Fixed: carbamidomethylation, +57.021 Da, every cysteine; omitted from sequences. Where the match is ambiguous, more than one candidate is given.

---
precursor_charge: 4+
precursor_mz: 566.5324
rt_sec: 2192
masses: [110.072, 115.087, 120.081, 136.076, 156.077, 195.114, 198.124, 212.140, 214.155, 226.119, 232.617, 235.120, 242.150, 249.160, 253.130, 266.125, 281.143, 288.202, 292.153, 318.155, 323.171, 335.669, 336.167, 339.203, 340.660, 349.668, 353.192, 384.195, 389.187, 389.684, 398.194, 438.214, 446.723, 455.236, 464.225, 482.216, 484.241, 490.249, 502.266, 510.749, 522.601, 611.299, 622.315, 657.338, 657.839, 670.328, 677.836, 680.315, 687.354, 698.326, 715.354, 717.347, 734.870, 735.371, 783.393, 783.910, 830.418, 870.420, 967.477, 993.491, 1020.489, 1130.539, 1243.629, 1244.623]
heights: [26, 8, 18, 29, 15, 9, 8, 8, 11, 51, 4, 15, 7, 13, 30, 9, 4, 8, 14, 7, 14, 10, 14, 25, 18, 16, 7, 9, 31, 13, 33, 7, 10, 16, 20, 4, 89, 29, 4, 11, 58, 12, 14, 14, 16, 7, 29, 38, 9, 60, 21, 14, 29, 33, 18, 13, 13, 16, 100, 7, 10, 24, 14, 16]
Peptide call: PTHQFSPPQIYPSNRPYPH
Estimated confidence: 99%
Formula: C105H147N29O28; Calculated mass: 2262.0970 Da; Matched intensity: 86%; Observed mass: 2262.100 Da; Order not shown by the fragments: P1-H3, N14-Y17
Fragment ions: imm(H) 110.072, imm(F) 120.081, imm(Y) 136.076, y1 156.077, internal PP 195.114, internal PQ-CO 198.124, internal QI-CO 214.155, internal PQ 226.119, b4(2+) 232.617, y2-H2O 235.120, internal QI 242.150, y2 253.130, internal HQ 266.125, b3-H2O 318.155, internal PPQ 323.171, b3 336.167, internal PQI 339.203, b6-H2O(2+) 340.660, b6(2+) 349.668, b7-H2O(2+) 389.187, b7-NH3(2+) 389.684, b7(2+) 398.194, b8(2+) 446.723, internal PSNR 455.236, b4 464.225, y8(2+) 484.241, y12(3+) 490.249, internal PQIY 502.266, b9(2+) 510.749, y13(3+) 522.601, b5 611.299, y10(2+) 622.315, a6 670.328, y11-NH3(2+) 677.836, b6-H2O 680.315, b6 698.326, internal PSNRPY 715.354, y12(2+) 734.870, y12(2+) iso1 735.371, y6 783.393, y7 870.420, y8 967.477, b9 1020.489, y9 1130.539, y10 1243.629, y10 iso1 1244.623

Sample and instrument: The sample material stems from Homo sapiens. Precursor fragmentation: HCD.